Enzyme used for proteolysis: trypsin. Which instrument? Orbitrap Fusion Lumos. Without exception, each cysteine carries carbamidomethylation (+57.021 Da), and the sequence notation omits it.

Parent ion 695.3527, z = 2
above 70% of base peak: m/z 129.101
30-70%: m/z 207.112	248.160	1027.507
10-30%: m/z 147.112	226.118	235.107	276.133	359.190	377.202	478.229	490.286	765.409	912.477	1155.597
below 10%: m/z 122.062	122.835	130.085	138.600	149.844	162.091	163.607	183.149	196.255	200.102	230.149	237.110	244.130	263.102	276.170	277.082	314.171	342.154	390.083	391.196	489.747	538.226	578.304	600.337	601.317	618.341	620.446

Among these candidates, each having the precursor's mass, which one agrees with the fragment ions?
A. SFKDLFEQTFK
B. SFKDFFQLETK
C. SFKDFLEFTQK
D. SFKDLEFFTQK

Candidate B. A count of matched b and y ions gives 7 for A, 12 for B, 8 for C and 7 for D.

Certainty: near certain
Fragment assignments: y1 147.11 | y2 248.16 | y3 377.20 | y4 490.29 | y5 618.34 | y6 765.41 | y7 912.48 | y8 1027.51 | y9 1155.60 | y9++ 578.30 | b2 235.11 | b4 478.23 | y1-H2O 129.10 | y1-NH3 130.09 | y2-H2O 230.15 | y3-H2O 359.19 | y5-H2O 600.34 | y5-NH3 601.32 | a2 207.11 | int KD 244.13 | int DF 263.10 | int FQ 276.13 | int FK 276.17 | int FKD 391.20 | int DFFQ 538.23